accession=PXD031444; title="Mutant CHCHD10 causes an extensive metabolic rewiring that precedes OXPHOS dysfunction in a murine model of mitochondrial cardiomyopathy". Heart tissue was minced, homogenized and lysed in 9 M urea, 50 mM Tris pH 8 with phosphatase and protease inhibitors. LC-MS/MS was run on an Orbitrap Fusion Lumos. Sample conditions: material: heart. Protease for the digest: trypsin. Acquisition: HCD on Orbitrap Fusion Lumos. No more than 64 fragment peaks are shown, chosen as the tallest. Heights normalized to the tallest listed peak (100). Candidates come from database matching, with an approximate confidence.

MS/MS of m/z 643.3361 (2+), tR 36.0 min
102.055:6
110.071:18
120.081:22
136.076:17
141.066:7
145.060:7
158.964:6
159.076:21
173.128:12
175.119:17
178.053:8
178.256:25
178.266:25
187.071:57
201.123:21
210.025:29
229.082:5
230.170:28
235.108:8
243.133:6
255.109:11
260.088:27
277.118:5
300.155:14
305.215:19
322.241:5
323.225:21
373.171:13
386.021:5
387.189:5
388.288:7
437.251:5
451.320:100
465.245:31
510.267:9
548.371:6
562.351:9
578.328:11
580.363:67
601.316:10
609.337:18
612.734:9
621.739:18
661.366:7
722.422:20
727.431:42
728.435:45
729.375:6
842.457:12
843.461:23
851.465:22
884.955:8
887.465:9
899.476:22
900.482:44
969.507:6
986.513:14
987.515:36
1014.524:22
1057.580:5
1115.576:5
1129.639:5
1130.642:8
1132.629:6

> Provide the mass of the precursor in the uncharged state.
1284.658 Da, the result of (m/z minus 1.00728) times 2.

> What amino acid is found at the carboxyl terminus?
K (lysine).

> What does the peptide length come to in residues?
9 residues in total.

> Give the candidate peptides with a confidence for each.
#1 GELSGDFEK[+304.2071] [99%]

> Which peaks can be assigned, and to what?
451.32 [y1] | 580.36 [y2] | 727.43 [y3] | 842.46 [y4] | 899.48 [y5] | 986.51 [y6] | 187.07 [b2] | 300.16 [b3] | 387.19 [b4] | 562.35 [y2-H2O] | 159.08 [a2] | 260.09 [internal-SGD] | 373.17 [internal-LSGD] | 102.06 [immonium E] | 120.08 [immonium F] | 305.22 [tag ion]

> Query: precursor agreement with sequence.
Using the theoretical m/z of 643.3334, one obtains an error of +4.2 ppm.

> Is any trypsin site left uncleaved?
Missed sites: 0.

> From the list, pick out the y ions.
y1, y2, y3, y4, y5 and y6.

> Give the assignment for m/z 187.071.
That's b2 at m/z 187.071, in other words the first 2 residues (GE), charge 1+.